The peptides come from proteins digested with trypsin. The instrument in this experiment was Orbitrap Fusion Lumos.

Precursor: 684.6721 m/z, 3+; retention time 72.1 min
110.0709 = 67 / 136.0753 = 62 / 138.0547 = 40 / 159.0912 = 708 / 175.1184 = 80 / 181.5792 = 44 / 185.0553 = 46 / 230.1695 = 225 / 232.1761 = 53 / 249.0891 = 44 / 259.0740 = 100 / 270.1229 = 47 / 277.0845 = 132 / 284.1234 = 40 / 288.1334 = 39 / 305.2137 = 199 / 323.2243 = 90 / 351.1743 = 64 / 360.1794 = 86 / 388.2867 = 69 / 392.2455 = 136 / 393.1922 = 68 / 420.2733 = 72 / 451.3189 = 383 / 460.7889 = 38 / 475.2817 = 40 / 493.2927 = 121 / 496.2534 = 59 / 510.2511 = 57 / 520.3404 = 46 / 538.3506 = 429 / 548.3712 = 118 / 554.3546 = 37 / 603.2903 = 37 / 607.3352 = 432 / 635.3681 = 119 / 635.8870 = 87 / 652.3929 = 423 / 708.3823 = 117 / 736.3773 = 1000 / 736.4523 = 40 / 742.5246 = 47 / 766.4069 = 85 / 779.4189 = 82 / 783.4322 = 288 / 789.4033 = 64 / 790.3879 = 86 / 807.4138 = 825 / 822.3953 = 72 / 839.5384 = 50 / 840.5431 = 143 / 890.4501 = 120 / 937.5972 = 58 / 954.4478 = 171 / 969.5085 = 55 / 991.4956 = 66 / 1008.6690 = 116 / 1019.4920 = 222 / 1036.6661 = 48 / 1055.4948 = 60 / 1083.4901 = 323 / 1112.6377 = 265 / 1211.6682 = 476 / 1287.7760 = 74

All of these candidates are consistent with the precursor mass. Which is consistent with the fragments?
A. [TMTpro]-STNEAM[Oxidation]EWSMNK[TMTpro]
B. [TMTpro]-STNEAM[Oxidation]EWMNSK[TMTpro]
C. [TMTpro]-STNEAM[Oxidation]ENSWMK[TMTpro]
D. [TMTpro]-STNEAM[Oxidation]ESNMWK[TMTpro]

Answer: B

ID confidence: 0.99
Fragment matches: W immonium at 159.09, internal-M[Oxidation]E-CO at 249.09, internal-M[Oxidation]E-H2O at 259.07, internal-M[Oxidation]E at 277.08, cleaved tag at 305.21, b1 at 392.25, y1 at 451.32, b2-H2O at 475.28, b2 at 493.29, y2-H2O at 520.34, y2 at 538.35, b3 at 607.34, y3-NH3 at 635.37, y3 at 652.39, a4 at 708.38, b4 at 736.38, y4-NH3 at 766.41, a5 at 779.42, y4 at 783.43, b5-H2O at 789.40, b5-NH3 at 790.39, b5 at 807.41, b6-CH4SO at 890.45, b6 at 954.45, y5 at 969.51, b7-CH4SO at 1019.49, a7 at 1055.49, b7 at 1083.49